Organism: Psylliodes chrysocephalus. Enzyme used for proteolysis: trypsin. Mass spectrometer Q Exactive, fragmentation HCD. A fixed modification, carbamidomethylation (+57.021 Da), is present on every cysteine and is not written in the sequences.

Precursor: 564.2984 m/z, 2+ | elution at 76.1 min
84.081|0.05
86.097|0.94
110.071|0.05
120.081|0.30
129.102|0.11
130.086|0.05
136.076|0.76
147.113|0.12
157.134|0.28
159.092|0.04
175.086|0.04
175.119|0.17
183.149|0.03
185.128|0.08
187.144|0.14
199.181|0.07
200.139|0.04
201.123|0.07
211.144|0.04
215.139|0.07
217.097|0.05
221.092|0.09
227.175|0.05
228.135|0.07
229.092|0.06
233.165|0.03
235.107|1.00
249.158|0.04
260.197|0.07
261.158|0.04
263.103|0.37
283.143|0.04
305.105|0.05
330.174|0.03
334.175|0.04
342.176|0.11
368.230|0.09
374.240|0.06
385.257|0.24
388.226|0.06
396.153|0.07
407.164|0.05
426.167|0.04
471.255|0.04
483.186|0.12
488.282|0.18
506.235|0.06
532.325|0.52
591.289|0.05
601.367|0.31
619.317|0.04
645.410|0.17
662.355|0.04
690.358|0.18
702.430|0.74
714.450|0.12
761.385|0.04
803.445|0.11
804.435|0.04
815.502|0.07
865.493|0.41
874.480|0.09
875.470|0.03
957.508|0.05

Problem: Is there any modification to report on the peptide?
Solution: No, there is none to report.

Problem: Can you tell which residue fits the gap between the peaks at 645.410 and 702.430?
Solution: A difference of 57.020 is observed; it matches glycine (G), residue mass 57.021.

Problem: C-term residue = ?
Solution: It is arginine (R).

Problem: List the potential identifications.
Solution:
1. DFYGIFPLR, probability 99%

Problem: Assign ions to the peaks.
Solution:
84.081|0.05 [none]
86.097|0.94 [Imm-L/I]
110.071|0.05 [none]
120.081|0.30 [Imm-F]
129.102|0.11 [none]
130.086|0.05 [none]
136.076|0.76 [Imm-Y]
147.113|0.12 [none]
157.134|0.28 [none]
159.092|0.04 [none]
175.086|0.04 [none]
175.119|0.17 [y1]
183.149|0.03 [int. PL-28]
185.128|0.08 [none]
187.144|0.14 [none]
199.181|0.07 [none]
200.139|0.04 [none]
201.123|0.07 [none]
211.144|0.04 [int. PL]
215.139|0.07 [none]
217.097|0.05 [none]
221.092|0.09 [int. YG]
227.175|0.05 [none]
228.135|0.07 [none]
229.092|0.06 [none]
233.165|0.03 [int. IF-28]
235.107|1.00 [a2]
249.158|0.04 [none]
260.197|0.07 [none]
261.158|0.04 [int. IF]
263.103|0.37 [b2]
283.143|0.04 [none]
305.105|0.05 [none]
330.174|0.03 [none]
334.175|0.04 [int. YGI]
342.176|0.11 [none]
368.230|0.09 [y3-17]
374.240|0.06 [none]
385.257|0.24 [y3]
388.226|0.06 [none]
396.153|0.07 [none]
407.164|0.05 [none]
426.167|0.04 [b3]
471.255|0.04 [none]
483.186|0.12 [b4]
488.282|0.18 [none]
506.235|0.06 [none]
532.325|0.52 [y4]
591.289|0.05 [none]
601.367|0.31 [none]
619.317|0.04 [none]
645.410|0.17 [y5]
662.355|0.04 [none]
690.358|0.18 [none]
702.430|0.74 [y6]
714.450|0.12 [none]
761.385|0.04 [none]
803.445|0.11 [none]
804.435|0.04 [none]
815.502|0.07 [none]
865.493|0.41 [y7]
874.480|0.09 [none]
875.470|0.03 [none]
957.508|0.05 [none]
Likely co-fragmented peptide: AIGPHDVLATLLNNLK, charge 3, m/z 563.66; its peaks: 147.113 y1; 185.128 b2; 260.197 y2; 374.240 y3; 488.282 y4; 591.289 b6; 601.367 y5; 690.358 b7; 714.450 y6; 803.445 b8; 815.502 y7; 874.480 b9